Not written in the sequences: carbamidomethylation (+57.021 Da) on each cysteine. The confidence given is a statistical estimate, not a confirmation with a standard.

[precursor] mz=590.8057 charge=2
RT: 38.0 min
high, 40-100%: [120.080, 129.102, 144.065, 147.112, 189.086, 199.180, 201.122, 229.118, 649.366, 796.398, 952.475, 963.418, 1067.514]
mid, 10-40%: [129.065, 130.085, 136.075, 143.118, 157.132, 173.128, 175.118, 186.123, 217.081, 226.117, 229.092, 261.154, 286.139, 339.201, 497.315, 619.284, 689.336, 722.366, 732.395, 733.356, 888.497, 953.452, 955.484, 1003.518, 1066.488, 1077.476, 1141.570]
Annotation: 120.080 (imm F), 129.102 (y1-H2O), 130.085 (y1-NH3), 147.112 (y1), 201.122 (a2), 229.118 (b2), 261.154 (y2), 286.139 (b3), 649.366 (y5), 732.395 (y6-CH4SO), 796.398 (y6), 1003.518 (y9-CH4SO), 1067.514 (y9)
Peptide call: IDGVM(ox)FQLNK
Confidence in the match: 0.99
Theoretical neutral mass: 1179.5958 Da
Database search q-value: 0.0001
Protein match: Dynein heavy chain 7, axonemal (CELE_W05H9.2, Q23178)
Location: 550-559
Order not shown by the fragments: F6-L8

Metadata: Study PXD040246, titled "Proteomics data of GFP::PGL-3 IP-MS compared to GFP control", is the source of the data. Organism of origin: Caenorhabditis elegans. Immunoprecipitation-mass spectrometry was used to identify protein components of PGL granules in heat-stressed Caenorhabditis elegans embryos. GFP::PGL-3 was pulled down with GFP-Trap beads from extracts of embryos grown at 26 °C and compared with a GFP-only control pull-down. Experimental condition: material: embryos; treatment: heat stress (26 °C); extract: GFP-Trap immunoprecipitation. The proteins had been digested by trypsin. Spectra were recorded on Orbitrap Exploris 480 using HCD fragmentation.